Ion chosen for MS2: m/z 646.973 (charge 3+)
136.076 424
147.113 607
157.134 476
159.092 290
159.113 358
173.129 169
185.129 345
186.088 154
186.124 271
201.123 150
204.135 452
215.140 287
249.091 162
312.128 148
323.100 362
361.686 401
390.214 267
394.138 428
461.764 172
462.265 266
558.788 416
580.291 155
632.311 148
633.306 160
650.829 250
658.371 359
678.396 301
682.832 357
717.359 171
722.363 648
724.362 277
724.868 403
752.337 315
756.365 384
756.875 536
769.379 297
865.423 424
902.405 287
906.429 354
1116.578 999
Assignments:
ion	m/z
y1	147.11
y2	204.14
y3	390.21
y6	769.38
y7	906.43
y9	1116.58
y9++	558.79
y10++	632.31
y11++	682.83
y12++	756.37
y2-H2O	186.12
y6-NH3	752.34
y11-CH4SO++	650.83
y12-CH4SO++	724.36
PLHMT internal	580.29
immonium W	159.09
y12-CH4SO++ isotope	724.87
Candidate peptides:
* GANNAFTM[Oxidation]PLHMTFWGK	firm, 99%
PTMs: oxidation on M8 | Molecular formula: C88H127N23O23S2 | Monoisotopic mass: 1937.8917 Da | Explained intensity: 46% | Bonds covered: 9 of 16 | Source protein: Helicase-like transcription factor (HLTF, Q14527) | Observed mass: 1937.897 Da

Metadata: The biological source of the sample is Homo sapiens. Sample conditions: treatment: SP1 motif DNA; method: label-free. Fragmentation method: HCD.